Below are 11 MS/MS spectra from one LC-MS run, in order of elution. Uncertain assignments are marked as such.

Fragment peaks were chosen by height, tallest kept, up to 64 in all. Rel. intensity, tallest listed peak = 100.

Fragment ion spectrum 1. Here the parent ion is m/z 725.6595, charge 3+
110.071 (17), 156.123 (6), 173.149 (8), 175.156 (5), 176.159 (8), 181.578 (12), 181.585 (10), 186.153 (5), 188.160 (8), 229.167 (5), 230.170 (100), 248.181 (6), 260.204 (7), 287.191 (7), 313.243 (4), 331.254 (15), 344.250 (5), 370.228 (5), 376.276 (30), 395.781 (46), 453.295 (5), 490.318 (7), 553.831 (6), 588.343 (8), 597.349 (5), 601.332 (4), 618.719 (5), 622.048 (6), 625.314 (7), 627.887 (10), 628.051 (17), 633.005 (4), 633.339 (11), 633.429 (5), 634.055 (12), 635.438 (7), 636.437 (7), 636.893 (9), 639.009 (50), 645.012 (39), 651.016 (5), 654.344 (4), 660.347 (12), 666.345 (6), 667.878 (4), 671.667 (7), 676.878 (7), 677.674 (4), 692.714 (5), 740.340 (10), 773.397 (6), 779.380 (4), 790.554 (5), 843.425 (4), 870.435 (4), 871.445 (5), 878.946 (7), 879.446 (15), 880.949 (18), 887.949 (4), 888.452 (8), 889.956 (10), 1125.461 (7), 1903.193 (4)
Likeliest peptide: [TMT6plex]-GM[Oxidation]AS[Phospho]DDS[Phospho]SNDGK[TMT6plex]K[TMT6plex] (90%); else [TMT6plex]-GM[Oxidation]AS[Phospho]DDSS[Phospho]NDGK[TMT6plex]K[TMT6plex] (5%)
These differ only in where the modification sits.
Fragment ions (first sequence):
110.071 17 ?
156.123 6 ?
173.149 8 ?
175.156 5 ?
176.159 8 ?
181.578 12 ?
181.585 10 ?
186.153 5 ?
188.160 8 ?
229.167 5 ?
230.170 100 cleaved tag
248.181 6 ?
260.204 7 ?
287.191 7 b1
313.243 4 ?
331.254 15 ?
344.250 5 ?
370.228 5 b2-CH4SO
376.276 30 y1
395.781 46 y3++
453.295 5 y4++
490.318 7 ?
553.831 6 y6++
588.343 8 y7-H3PO4++
597.349 5 ?
601.332 4 ?
618.719 5 ?
622.048 6 ?
625.314 7 ?
627.887 10 ?
628.051 17 ?
633.005 4 ?
633.339 11 ?
633.429 5 ?
634.055 12 ?
635.438 7 ?
636.437 7 ?
636.893 9 ?
639.009 50 ?
645.012 39 ?
651.016 5 ?
654.344 4 ?
660.347 12 ?
666.345 6 ?
667.878 4 ?
671.667 7 ?
676.878 7 ?
677.674 4 ?
692.714 5 ?
740.340 10 ?
773.397 6 ?
779.380 4 ?
790.554 5 y3
843.425 4 ?
870.435 4 ?
871.445 5 ?
878.946 7 ?
879.446 15 ?
880.949 18 ?
887.949 4 ?
888.452 8 ?
889.956 10 ?
1125.461 7 ?
1903.193 4 ?

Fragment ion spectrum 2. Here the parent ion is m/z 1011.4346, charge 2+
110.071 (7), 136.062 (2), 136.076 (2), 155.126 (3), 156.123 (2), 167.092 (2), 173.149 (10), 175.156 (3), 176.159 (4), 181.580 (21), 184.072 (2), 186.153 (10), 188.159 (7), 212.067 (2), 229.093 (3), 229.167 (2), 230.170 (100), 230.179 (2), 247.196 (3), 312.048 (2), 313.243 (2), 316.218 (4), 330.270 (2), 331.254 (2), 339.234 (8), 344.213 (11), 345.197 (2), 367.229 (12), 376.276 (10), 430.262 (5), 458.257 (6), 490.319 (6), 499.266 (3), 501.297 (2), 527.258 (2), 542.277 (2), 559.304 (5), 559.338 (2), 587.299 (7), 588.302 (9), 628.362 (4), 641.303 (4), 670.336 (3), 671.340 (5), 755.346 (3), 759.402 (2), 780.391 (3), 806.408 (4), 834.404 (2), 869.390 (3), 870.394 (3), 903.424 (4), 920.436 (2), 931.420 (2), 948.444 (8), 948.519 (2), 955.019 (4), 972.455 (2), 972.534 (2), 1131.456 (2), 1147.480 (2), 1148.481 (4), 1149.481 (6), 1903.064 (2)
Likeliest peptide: [TMT6plex]-HC[Carbamidomethyl]NNNYDMSS[Phospho]NK[TMT6plex] (70%); else [TMT6plex]-HC[Carbamidomethyl]NNNYDMS[Phospho]SNK[TMT6plex] (20%)
These differ only in where the modification sits.
Fragment ions (first sequence):
110.071 7 imm(H)
136.062 2 ?
136.076 2 imm(Y)
155.126 3 ?
156.123 2 ?
167.092 2 ?
173.149 10 ?
175.156 3 ?
176.159 4 ?
181.580 21 ?
184.072 2 ?
186.153 10 ?
188.159 7 ?
212.067 2 ?
229.093 3 ?
229.167 2 ?
230.170 100 cleaved tag
230.179 2 ?
247.196 3 ?
312.048 2 ?
313.243 2 ?
316.218 4 ?
330.270 2 ?
331.254 2 ?
339.234 8 a1
344.213 11 ?
345.197 2 ?
367.229 12 b1
376.276 10 y1
430.262 5 ?
458.257 6 ?
490.319 6 y2
499.266 3 a2
501.297 2 ?
527.258 2 b2
542.277 2 ?
559.304 5 ?
559.338 2 y3-H3PO4
587.299 7 ?
588.302 9 ?
628.362 4 ?
641.303 4 b3
670.336 3 ?
671.340 5 ?
755.346 3 b4
759.402 2 ?
780.391 3 ?
806.408 4 ?
834.404 2 ?
869.390 3 b5
870.394 3 ?
903.424 4 ?
920.436 2 ?
931.420 2 ?
948.444 8 ?
948.519 2 ?
955.019 4 ?
972.455 2 ?
972.534 2 ?
1131.456 2 ?
1147.480 2 b7
1148.481 4 ?
1149.481 6 ?
1903.064 2 ?

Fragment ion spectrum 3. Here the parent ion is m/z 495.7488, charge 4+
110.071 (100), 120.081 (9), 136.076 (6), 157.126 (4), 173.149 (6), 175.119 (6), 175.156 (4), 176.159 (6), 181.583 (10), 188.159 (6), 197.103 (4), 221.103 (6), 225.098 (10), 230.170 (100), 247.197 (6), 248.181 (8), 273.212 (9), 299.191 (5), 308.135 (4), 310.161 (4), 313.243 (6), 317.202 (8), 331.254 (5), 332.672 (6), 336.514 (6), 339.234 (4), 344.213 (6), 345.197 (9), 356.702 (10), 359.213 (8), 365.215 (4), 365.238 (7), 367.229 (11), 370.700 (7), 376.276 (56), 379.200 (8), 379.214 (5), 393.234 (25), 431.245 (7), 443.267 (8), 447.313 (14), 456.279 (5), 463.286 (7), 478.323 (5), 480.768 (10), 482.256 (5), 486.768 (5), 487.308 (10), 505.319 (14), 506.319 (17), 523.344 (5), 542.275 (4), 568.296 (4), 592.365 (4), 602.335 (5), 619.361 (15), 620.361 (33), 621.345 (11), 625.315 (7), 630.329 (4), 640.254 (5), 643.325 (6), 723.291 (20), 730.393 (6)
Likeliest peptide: [TMT6plex]-YINHAS[Phospho]HTQNEK[TMT6plex] (80%); else [TMT6plex]-YINHASHT[Phospho]QNEK[TMT6plex] (15%)
These differ only in where the modification sits.
Fragment ions (first sequence):
110.071 100 imm(H)
120.081 9 ?
136.076 6 imm(Y)
157.126 4 ?
173.149 6 ?
175.119 6 ?
175.156 4 ?
176.159 6 ?
181.583 10 ?
188.159 6 ?
197.103 4 ?
221.103 6 ?
225.098 10 ?
230.170 100 cleaved tag
247.197 6 ?
248.181 8 ?
273.212 9 ?
299.191 5 ?
308.135 4 ?
310.161 4 ?
313.243 6 ?
317.202 8 ?
331.254 5 ?
332.672 6 ?
336.514 6 ?
339.234 4 ?
344.213 6 ?
345.197 9 ?
356.702 10 ?
359.213 8 ?
365.215 4 ?
365.238 7 a1
367.229 11 ?
370.700 7 b4-NH3++
376.276 56 y1
379.200 8 ?
379.214 5 b4++
393.234 25 b1
431.245 7 ?
443.267 8 ?
447.313 14 ?
456.279 5 ?
463.286 7 ?
478.323 5 a2
480.768 10 ?
482.256 5 ?
486.768 5 ?
487.308 10 y2-H2O
505.319 14 y2
506.319 17 b2
523.344 5 ?
542.275 4 ?
568.296 4 b8-H3PO4++
592.365 4 a3
602.335 5 y3-NH3
619.361 15 y3
620.361 33 b3
621.345 11 ?
625.315 7 ?
630.329 4 ?
640.254 5 ?
643.325 6 ?
723.291 20 ?
730.393 6 y4-NH3

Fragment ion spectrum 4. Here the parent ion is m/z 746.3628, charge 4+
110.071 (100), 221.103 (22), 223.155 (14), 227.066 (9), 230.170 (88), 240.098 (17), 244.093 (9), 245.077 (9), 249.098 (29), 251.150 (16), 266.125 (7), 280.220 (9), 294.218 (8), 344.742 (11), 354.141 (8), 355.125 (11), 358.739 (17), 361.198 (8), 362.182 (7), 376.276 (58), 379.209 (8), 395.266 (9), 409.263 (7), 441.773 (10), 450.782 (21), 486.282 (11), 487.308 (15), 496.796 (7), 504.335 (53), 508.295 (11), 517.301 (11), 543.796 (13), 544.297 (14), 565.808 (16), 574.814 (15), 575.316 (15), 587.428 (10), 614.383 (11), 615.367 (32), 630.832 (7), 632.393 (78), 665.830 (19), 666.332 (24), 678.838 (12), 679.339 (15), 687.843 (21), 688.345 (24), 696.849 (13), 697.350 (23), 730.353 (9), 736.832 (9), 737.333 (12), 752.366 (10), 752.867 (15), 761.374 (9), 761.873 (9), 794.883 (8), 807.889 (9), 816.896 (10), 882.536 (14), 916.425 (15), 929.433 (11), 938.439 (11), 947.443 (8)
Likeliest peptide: [TMT6plex]-K[TMT6plex]ETT[Phospho]DDEDEQQDQHLQQK[TMT6plex] (90%); else [TMT6plex]-K[TMT6plex]ET[Phospho]TDDEDEQQDQHLQQK[TMT6plex] (5%)
These differ only in where the modification sits.
Fragment ions (first sequence):
110.071 100 imm(H)
221.103 22 ?
223.155 14 int HL-CO
227.066 9 int DE-H2O
230.170 88 cleaved tag
240.098 17 ?
244.093 9 int QD
245.077 9 int DE
249.098 29 ?
251.150 16 int HL
266.125 7 int QH
280.220 9 ?
294.218 8 b1++
344.742 11 ?
354.141 8 ?
355.125 11 ?
358.739 17 b2++
361.198 8 ?
362.182 7 ?
376.276 58 y1
379.209 8 int QHL
395.266 9 ?
409.263 7 b3++
441.773 10 y5++
450.782 21 b4-H3PO4++
486.282 11 ?
487.308 15 y2-NH3
496.796 7 ?
504.335 53 y2
508.295 11 b5-H3PO4++
517.301 11 ?
543.796 13 ?
544.297 14 ?
565.808 16 b6-H3PO4++
574.814 15 ?
575.316 15 ?
587.428 10 b1
614.383 11 y3-H2O
615.367 32 y3-NH3
630.832 7 ?
632.393 78 y3
665.830 19 ?
666.332 24 ?
678.838 12 ?
679.339 15 ?
687.843 21 b8-H3PO4++
688.345 24 b8-H3PO4++ isotope
696.849 13 ?
697.350 23 ?
730.353 9 ?
736.832 9 b8++
737.333 12 b8++ isotope
752.366 10 b9-H3PO4++
752.867 15 b9-H3PO4++ isotope
761.374 9 ?
761.873 9 ?
794.883 8 ?
807.889 9 ?
816.896 10 ?
882.536 14 y5
916.425 15 ?
929.433 11 ?
938.439 11 ?
947.443 8 ?

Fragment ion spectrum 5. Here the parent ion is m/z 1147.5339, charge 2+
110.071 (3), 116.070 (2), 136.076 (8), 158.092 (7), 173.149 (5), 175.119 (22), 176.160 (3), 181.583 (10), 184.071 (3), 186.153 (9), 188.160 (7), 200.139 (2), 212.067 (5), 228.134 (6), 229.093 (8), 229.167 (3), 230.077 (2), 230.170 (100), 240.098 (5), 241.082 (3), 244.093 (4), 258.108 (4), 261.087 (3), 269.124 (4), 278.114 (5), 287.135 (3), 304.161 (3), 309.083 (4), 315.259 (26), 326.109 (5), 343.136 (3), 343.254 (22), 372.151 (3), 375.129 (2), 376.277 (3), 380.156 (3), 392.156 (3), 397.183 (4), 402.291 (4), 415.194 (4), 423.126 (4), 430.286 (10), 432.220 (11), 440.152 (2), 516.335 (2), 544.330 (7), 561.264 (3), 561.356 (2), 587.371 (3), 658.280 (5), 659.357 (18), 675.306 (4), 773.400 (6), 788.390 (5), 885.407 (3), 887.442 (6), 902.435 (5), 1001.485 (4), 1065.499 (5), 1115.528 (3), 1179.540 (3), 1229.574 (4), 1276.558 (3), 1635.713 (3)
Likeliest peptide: [TMT6plex]-ISNDNNNNNYNLNEQER (99%)
Fragment ions:
110.071 3 ?
116.070 2 ?
136.076 8 imm(Y)
158.092 7 y1-NH3
173.149 5 ?
175.119 22 y1
176.160 3 ?
181.583 10 ?
184.071 3 ?
186.153 9 ?
188.160 7 ?
200.139 2 int NL-CO
212.067 5 ?
228.134 6 int NL
229.093 8 int NN
229.167 3 ?
230.077 2 int ND
230.170 100 cleaved tag
240.098 5 int EQ-H2O
241.082 3 ?
244.093 4 int NE
258.108 4 int EQ
261.087 3 ?
269.124 4 ?
278.114 5 int NY
287.135 3 y2-NH3
304.161 3 y2
309.083 4 ?
315.259 26 a1
326.109 5 ?
343.136 3 int NNN
343.254 22 b1
372.151 3 int NEQ
375.129 2 ?
376.277 3 ?
380.156 3 ?
392.156 3 int NNY
397.183 4 ?
402.291 4 a2
415.194 4 y3-NH3
423.126 4 ?
430.286 10 b2
432.220 11 y3
440.152 2 ?
516.335 2 a3
544.330 7 b3
561.264 3 y4
561.356 2 ?
587.371 3 ?
658.280 5 y5-NH3
659.357 18 b4
675.306 4 y5
773.400 6 b5
788.390 5 y6
885.407 3 y7-NH3
887.442 6 b6
902.435 5 y7
1001.485 4 b7
1065.499 5 y8
1115.528 3 b8
1179.540 3 y9
1229.574 4 b9
1276.558 3 y10-NH3
1635.713 3 y13

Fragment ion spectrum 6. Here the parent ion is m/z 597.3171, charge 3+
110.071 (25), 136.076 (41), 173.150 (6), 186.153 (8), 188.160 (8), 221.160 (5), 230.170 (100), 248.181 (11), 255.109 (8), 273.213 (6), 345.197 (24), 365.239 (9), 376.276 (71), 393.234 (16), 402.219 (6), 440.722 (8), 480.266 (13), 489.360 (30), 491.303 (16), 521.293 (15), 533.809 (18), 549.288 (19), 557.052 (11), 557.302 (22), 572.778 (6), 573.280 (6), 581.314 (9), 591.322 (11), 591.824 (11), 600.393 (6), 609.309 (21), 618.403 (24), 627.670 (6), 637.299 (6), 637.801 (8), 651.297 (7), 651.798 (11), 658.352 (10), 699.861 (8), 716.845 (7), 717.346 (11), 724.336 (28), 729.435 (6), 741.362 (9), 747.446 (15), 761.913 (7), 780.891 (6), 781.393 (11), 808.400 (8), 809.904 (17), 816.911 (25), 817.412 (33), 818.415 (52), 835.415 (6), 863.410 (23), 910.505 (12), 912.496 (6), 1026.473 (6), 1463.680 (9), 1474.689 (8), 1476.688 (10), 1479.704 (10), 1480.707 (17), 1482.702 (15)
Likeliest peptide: [TMT6plex]-YSEDRYEEIK[TMT6plex] (99%)
Fragment ions:
110.071 25 ?
136.076 41 imm(Y)
173.150 6 ?
186.153 8 ?
188.160 8 ?
221.160 5 ?
230.170 100 cleaved tag
248.181 11 ?
255.109 8 ?
273.213 6 ?
345.197 24 ?
365.239 9 a1
376.276 71 y1
393.234 16 b1
402.219 6 ?
440.722 8 b5++
480.266 13 b2
489.360 30 y2
491.303 16 ?
521.293 15 ?
533.809 18 y6++
549.288 19 ?
557.052 11 ?
557.302 22 ?
572.778 6 ?
573.280 6 ?
581.314 9 a3
591.322 11 y7++
591.824 11 y7++ isotope
600.393 6 y3-H2O
609.309 21 b3
618.403 24 y3
627.670 6 ?
637.299 6 ?
637.801 8 ?
651.297 7 b8++
651.798 11 b8++ isotope
658.352 10 ?
699.861 8 ?
716.845 7 ?
717.346 11 ?
724.336 28 b4
729.435 6 y4-H2O
741.362 9 ?
747.446 15 y4
761.913 7 ?
780.891 6 ?
781.393 11 ?
808.400 8 ?
809.904 17 ?
816.911 25 ?
817.412 33 ?
818.415 52 ?
835.415 6 ?
863.410 23 b5-NH3
910.505 12 y5
912.496 6 ?
1026.473 6 b6-NH3
1463.680 9 ?
1474.689 8 ?
1476.688 10 ?
1479.704 10 ?
1480.707 17 ?
1482.702 15 ?

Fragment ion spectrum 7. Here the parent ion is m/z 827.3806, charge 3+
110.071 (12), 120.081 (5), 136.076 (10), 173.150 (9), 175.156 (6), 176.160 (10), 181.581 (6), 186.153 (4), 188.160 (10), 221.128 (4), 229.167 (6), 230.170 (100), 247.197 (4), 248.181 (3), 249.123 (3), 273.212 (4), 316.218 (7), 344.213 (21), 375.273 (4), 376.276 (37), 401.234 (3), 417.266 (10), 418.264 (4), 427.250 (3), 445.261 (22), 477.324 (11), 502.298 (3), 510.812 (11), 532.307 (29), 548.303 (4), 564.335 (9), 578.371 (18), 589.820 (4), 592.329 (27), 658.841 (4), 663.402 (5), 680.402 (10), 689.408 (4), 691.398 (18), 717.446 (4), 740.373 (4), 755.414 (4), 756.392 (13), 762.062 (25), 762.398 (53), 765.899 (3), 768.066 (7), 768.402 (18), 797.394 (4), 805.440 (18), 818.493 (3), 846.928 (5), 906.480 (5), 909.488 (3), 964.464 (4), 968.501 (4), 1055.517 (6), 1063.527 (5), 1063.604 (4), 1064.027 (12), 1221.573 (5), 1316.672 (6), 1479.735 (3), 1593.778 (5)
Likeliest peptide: [TMT6plex]-NTFVNYS[Phospho]S[Phospho]DNNTRTTK[TMT6plex] (85%); else [TMT6plex]-NTFVNY[Phospho]S[Phospho]SDNNTRTTK[TMT6plex] (5%); else [TMT6plex]-NTFVNY[Phospho]SS[Phospho]DNNTRTTK[TMT6plex] (5%)
These differ only in where the modification sits.
Fragment ions (first sequence):
110.071 12 ?
120.081 5 imm(F)
136.076 10 imm(Y)
173.150 9 ?
175.156 6 ?
176.160 10 ?
181.581 6 ?
186.153 4 ?
188.160 10 ?
221.128 4 ?
229.167 6 ?
230.170 100 cleaved tag
247.197 4 ?
248.181 3 ?
249.123 3 ?
273.212 4 ?
316.218 7 a1
344.213 21 b1
375.273 4 ?
376.276 37 y1
401.234 3 ?
417.266 10 a2
418.264 4 y5++
427.250 3 b2-H2O
445.261 22 b2
477.324 11 y2
502.298 3 ?
510.812 11 ?
532.307 29 y7++
548.303 4 ?
564.335 9 a3
578.371 18 y3
589.820 4 y8++
592.329 27 b3
658.841 4 ?
663.402 5 a4
680.402 10 ?
689.408 4 ?
691.398 18 b4
717.446 4 y4-NH3
740.373 4 ?
755.414 4 ?
756.392 13 ?
762.062 25 ?
762.398 53 ?
765.899 3 ?
768.066 7 ?
768.402 18 ?
797.394 4 ?
805.440 18 b5
818.493 3 y5-NH3
846.928 5 ?
906.480 5 ?
909.488 3 ?
964.464 4 ?
968.501 4 b6
1055.517 6 ?
1063.527 5 ?
1063.604 4 y7
1064.027 12 ?
1221.573 5 ?
1316.672 6 ?
1479.735 3 ?
1593.778 5 ?

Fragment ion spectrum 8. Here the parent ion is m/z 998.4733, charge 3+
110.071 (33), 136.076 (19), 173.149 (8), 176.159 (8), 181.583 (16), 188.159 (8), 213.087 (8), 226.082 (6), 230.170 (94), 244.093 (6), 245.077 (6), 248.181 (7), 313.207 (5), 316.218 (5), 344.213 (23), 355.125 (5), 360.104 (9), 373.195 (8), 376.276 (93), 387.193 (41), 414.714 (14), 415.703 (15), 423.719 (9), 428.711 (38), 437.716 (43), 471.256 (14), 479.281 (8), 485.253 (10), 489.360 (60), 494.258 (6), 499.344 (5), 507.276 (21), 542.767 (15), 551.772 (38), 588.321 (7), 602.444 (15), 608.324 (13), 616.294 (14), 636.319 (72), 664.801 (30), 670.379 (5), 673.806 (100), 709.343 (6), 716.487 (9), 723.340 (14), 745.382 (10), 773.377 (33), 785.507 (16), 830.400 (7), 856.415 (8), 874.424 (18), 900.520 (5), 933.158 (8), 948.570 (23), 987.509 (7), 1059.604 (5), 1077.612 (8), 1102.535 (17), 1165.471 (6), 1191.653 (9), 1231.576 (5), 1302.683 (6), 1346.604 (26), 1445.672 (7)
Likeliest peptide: [TMT6plex]-NYEHTIDEDVMQNEYS[Phospho]NIIK[TMT6plex] (99%)
Fragment ions:
110.071 33 imm(H)
136.076 19 imm(Y)
173.149 8 ?
176.159 8 ?
181.583 16 ?
188.159 8 ?
213.087 8 ?
226.082 6 int NE-H2O
230.170 94 cleaved tag
244.093 6 int NE
245.077 6 int DE
248.181 7 ?
313.207 5 ?
316.218 5 a1
344.213 23 b1
355.125 5 ?
360.104 9 int DED
373.195 8 ?
376.276 93 y1
387.193 41 b4++
414.714 14 ?
415.703 15 ?
423.719 9 ?
428.711 38 b5-H2O++
437.716 43 b5++
471.256 14 ?
479.281 8 a2
485.253 10 b6-H2O++
489.360 60 y2
494.258 6 b6++
499.344 5 ?
507.276 21 b2
542.767 15 b7-H2O++
551.772 38 b7++
588.321 7 ?
602.444 15 y3
608.324 13 a3
616.294 14 b8++
636.319 72 b3
664.801 30 b9-H2O++
670.379 5 ?
673.806 100 b9++
709.343 6 y9++
716.487 9 y4
723.340 14 b10++
745.382 10 a4
773.377 33 b4
785.507 16 y5-H3PO4
830.400 7 ?
856.415 8 b5-H2O
874.424 18 b5
900.520 5 ?
933.158 8 ?
948.570 23 y6-H3PO4
987.509 7 b6
1059.604 5 ?
1077.612 8 y7-H3PO4
1102.535 17 b7
1165.471 6 ?
1191.653 9 y8-H3PO4
1231.576 5 b8
1302.683 6 ?
1346.604 26 b9
1445.672 7 b10

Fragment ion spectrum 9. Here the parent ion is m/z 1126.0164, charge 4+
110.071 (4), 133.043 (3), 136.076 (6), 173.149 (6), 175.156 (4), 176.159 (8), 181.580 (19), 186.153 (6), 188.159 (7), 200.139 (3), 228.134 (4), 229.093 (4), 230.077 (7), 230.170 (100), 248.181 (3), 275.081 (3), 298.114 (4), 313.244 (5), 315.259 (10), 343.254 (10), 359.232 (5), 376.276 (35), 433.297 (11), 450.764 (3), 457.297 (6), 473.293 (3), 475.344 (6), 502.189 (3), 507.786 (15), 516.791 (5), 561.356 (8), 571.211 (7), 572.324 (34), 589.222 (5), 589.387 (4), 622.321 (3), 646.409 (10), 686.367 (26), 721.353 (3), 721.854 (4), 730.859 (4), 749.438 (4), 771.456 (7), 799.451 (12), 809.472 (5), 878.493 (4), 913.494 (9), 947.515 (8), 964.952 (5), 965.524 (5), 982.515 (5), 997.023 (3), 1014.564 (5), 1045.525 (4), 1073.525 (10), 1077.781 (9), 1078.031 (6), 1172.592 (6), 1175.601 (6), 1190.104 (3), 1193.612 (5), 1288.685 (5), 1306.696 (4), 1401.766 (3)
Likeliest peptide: [TMT6plex]-LNDNINC[Carbamidomethyl]VINDDYIK[TMT6plex]DIEEDS[Phospho]ENDNNS[Phospho]RQGK[TMT6plex] (60%); else [TMT6plex]-LNDNINC[Carbamidomethyl]VINDDY[Phospho]IK[TMT6plex]DIEEDSENDNNS[Phospho]RQGK[TMT6plex] (40%)
These differ only in where the modification sits.
Fragment ions (first sequence):
110.071 4 ?
133.043 3 imm(C(cam))
136.076 6 imm(Y)
173.149 6 ?
175.156 4 ?
176.159 8 ?
181.580 19 ?
186.153 6 ?
188.159 7 ?
200.139 3 ?
228.134 4 ?
229.093 4 ?
230.077 7 ?
230.170 100 cleaved tag
248.181 3 ?
275.081 3 ?
298.114 4 ?
313.244 5 ?
315.259 10 a1
343.254 10 b1
359.232 5 y4++
376.276 35 y1
433.297 11 y2
450.764 3 y6-H3PO4++
457.297 6 b2
473.293 3 ?
475.344 6 ?
502.189 3 ?
507.786 15 y7-H3PO4++
516.791 5 ?
561.356 8 y3
571.211 7 ?
572.324 34 b3
589.222 5 ?
589.387 4 ?
622.321 3 y9-H3PO4++
646.409 10 ?
686.367 26 b4
721.353 3 ?
721.854 4 ?
730.859 4 ?
749.438 4 int DYIK[TMT6plex]
771.456 7 a5
799.451 12 b5
809.472 5 ?
878.493 4 ?
913.494 9 b6
947.515 8 ?
964.952 5 ?
965.524 5 ?
982.515 5 ?
997.023 3 ?
1014.564 5 y7-H3PO4
1045.525 4 a7
1073.525 10 b7
1077.781 9 ?
1078.031 6 ?
1172.592 6 b8
1175.601 6 ?
1190.104 3 ?
1193.612 5 ?
1288.685 5 ?
1306.696 4 ?
1401.766 3 ?

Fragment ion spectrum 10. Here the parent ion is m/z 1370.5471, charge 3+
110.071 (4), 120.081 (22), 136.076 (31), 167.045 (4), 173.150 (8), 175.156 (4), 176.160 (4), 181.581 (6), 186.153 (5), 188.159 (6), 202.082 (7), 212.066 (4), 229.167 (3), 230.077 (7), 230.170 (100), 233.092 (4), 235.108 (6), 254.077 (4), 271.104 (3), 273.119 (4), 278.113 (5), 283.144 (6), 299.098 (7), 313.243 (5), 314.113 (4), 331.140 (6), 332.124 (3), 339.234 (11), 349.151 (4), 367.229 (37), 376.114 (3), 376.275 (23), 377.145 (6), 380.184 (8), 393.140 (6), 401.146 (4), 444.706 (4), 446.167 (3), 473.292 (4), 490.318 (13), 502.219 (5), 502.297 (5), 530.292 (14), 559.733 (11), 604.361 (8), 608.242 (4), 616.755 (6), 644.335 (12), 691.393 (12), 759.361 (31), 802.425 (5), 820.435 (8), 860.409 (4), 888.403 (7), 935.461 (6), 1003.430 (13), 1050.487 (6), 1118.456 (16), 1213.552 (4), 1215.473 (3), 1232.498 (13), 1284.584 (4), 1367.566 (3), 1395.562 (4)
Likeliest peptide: [TMT6plex]-HYNDEDDNYDSNFYNDFFS[Phospho]NAYDDESNNK[TMT6plex] (45%); else [TMT6plex]-HYNDEDDNYDS[Phospho]NFYNDFFSNAYDDESNNK[TMT6plex] (30%); else [TMT6plex]-HYNDEDDNYDSNFY[Phospho]NDFFSNAYDDESNNK[TMT6plex] (20%)
These differ only in where the modification sits.
Fragment ions (first sequence):
110.071 4 imm(H)
120.081 22 imm(F)
136.076 31 imm(Y)
167.045 4 ?
173.150 8 ?
175.156 4 ?
176.160 4 ?
181.581 6 ?
186.153 5 ?
188.159 6 ?
202.082 7 int SN
212.066 4 ?
229.167 3 ?
230.077 7 int ND
230.170 100 cleaved tag
233.092 4 ?
235.108 6 int AY
254.077 4 ?
271.104 3 ?
273.119 4 ?
278.113 5 int YN
283.144 6 ?
299.098 7 ?
313.243 5 ?
314.113 4 ?
331.140 6 int SNF-H2O
332.124 3 ?
339.234 11 a1
349.151 4 int SNF
367.229 37 b1
376.114 3 ?
376.275 23 y1
377.145 6 int NDF
380.184 8 b4++
393.140 6 int YND
401.146 4 ?
444.706 4 b5++
446.167 3 ?
473.292 4 y2-NH3
490.318 13 y2
502.219 5 b6++
502.297 5 a2
530.292 14 b2
559.733 11 b7++
604.361 8 y3
608.242 4 b8-NH3++
616.755 6 b8++
644.335 12 b3
691.393 12 y4
759.361 31 b4
802.425 5 y5-H2O
820.435 8 y5
860.409 4 a5
888.403 7 b5
935.461 6 y6
1003.430 13 b6
1050.487 6 y7
1118.456 16 b7
1213.552 4 y8
1215.473 3 b8-NH3
1232.498 13 b8
1284.584 4 y9
1367.566 3 a9
1395.562 4 b9

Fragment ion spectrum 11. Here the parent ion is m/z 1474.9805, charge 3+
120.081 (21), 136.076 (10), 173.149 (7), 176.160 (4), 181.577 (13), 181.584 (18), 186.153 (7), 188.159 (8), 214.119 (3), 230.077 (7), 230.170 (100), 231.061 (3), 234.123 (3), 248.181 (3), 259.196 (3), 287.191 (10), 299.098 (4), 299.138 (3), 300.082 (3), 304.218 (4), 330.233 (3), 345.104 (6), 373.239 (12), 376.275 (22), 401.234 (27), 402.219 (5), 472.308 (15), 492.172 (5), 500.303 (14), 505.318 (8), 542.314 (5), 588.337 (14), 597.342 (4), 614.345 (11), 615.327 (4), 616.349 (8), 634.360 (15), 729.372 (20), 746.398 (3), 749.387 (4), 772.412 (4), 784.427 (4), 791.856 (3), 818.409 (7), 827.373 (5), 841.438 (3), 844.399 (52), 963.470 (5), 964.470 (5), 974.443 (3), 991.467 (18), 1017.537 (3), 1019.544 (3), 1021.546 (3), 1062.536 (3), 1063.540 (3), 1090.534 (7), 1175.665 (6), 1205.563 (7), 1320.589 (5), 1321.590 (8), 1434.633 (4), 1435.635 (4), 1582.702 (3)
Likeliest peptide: [TMT6plex]-GNVNDDFVNDNFIYYDS[Phospho]NIDDIYDK[TMT6plex]S[Phospho]DEEK[TMT6plex] (40%); else [TMT6plex]-GNVNDDFVNDNFIY[Phospho]YDSNIDDIYDK[TMT6plex]S[Phospho]DEEK[TMT6plex] (30%); else [TMT6plex]-GNVNDDFVNDNFIYY[Phospho]DSNIDDIYDK[TMT6plex]S[Phospho]DEEK[TMT6plex] (30%)
These differ only in where the modification sits.
Fragment ions (first sequence):
120.081 21 imm(F)
136.076 10 imm(Y)
173.149 7 ?
176.160 4 ?
181.577 13 ?
181.584 18 ?
186.153 7 ?
188.159 8 ?
214.119 3 int NV
230.077 7 int ND
230.170 100 cleaved tag
231.061 3 int DD
234.123 3 ?
248.181 3 ?
259.196 3 a1
287.191 10 b1
299.098 4 ?
299.138 3 ?
300.082 3 ?
304.218 4 ?
330.233 3 ?
345.104 6 int NDD
373.239 12 a2
376.275 22 y1
401.234 27 b2
402.219 5 ?
472.308 15 a3
492.172 5 int NDDF
500.303 14 b3
505.318 8 y2
542.314 5 ?
588.337 14 y6-H3PO4++
597.342 4 ?
614.345 11 b4
615.327 4 ?
616.349 8 y3-H2O
634.360 15 y3
729.372 20 b5
746.398 3 ?
749.387 4 y4
772.412 4 ?
784.427 4 ?
791.856 3 ?
818.409 7 y5-H3PO4
827.373 5 b6-NH3
841.438 3 y10-H3PO4++
844.399 52 b6
963.470 5 a7
964.470 5 a7 isotope
974.443 3 b7-NH3
991.467 18 b7
1017.537 3 ?
1019.544 3 ?
1021.546 3 ?
1062.536 3 a8
1063.540 3 a8 isotope
1090.534 7 b8
1175.665 6 y6-H3PO4
1205.563 7 ?
1320.589 5 ?
1321.590 8 ?
1434.633 4 ?
1435.635 4 ?
1582.702 3 ?

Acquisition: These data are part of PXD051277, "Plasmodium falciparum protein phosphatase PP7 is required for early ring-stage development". The sample comes from Plasmodium falciparum 3D7. Conditions of this sample: strain: 3D7 DiCre PP7-HA:loxP; material: schizonts (saponin-lysed parasite pellet); medium: RPMI 1640 with Albumax II in human erythrocytes; extract: SMOAC phosphopeptide enrichment, basic reversed-phase fractionation; tmt channels: vehicle (DMSO) vs rapamycin-induced PP7 disruption, 5 each; fraction: fraction 4. Proteins were subjected to digestion with trypsin. Tandem mass spectra were obtained on Orbitrap Eclipse by means of HCD fragmentation.